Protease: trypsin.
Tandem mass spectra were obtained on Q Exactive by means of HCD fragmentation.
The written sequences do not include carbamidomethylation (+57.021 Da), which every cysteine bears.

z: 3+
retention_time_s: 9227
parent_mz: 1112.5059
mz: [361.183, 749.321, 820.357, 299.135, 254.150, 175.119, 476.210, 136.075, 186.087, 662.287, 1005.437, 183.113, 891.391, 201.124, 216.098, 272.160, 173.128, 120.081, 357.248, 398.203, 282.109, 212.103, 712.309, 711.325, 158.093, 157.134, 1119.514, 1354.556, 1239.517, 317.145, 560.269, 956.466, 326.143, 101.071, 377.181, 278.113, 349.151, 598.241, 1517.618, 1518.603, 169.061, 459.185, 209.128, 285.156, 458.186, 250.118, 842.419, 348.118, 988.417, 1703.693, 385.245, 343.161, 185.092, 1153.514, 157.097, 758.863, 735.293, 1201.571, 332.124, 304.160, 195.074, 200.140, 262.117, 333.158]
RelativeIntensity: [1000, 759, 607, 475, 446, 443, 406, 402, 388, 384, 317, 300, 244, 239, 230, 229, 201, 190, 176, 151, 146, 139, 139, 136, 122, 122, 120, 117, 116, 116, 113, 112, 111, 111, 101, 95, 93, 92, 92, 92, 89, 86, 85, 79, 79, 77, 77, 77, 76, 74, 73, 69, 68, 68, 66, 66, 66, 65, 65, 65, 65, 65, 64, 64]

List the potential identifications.
1) LSAIDDNINYVSQTVGQYDSFNAASWDGER [99%]

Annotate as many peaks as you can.
101.07 (Imm-Q) | 120.08 (Imm-F) | 136.08 (Imm-Y) | 157.10 (internal VG) | 158.09 (y1-NH3) | 173.13 (a2) | 175.12 (y1) | 183.11 (b2-H2O) | 186.09 (internal GQ) | 201.12 (b2) | 216.10 (internal SQ) | 250.12 (internal NY-CO) | 254.15 (b3-H2O) | 262.12 (internal FN) | 272.16 (b3) | 278.11 (internal NY) | 285.16 (internal VGQ) | 299.14 (internal SQT-H2O) | 304.16 (y2) | 317.15 (internal SQT) | 343.16 (internal DNI) | 349.15 (internal GQY) | 357.25 (a4) | 361.18 (y3) | 377.18 (internal NYV) | 385.25 (b4) | 458.19 (internal IDDN) | 459.19 (y4-NH3) | 476.21 (y4) | 662.29 (y5) | 711.33 (b7-H2O) | 712.31 (b7-NH3) | 749.32 (y6) | 820.36 (y7) | 842.42 (b8) | 891.39 (y8) | 956.47 (b9) | 988.42 (y9-NH3) | 1005.44 (y9) | 1119.51 (b10) | 1201.57 (b11-NH3) | 1354.56 (y12) | 1517.62 (y13)

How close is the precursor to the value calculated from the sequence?
The error is -1.7 ppm relative to the theoretical m/z of 1112.5078.

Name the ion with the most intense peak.
The ion observed at m/z 361.183 is y3. It represents the last 3 residues (GER), charge 1+.

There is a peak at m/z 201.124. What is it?
The annotation at m/z 201.124 is b2, which stands for the first 2 residues (LS), charge 1+.

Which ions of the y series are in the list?
y1, y2, y3, y4, y5, y6, y7, y8, y9, y12 and y13.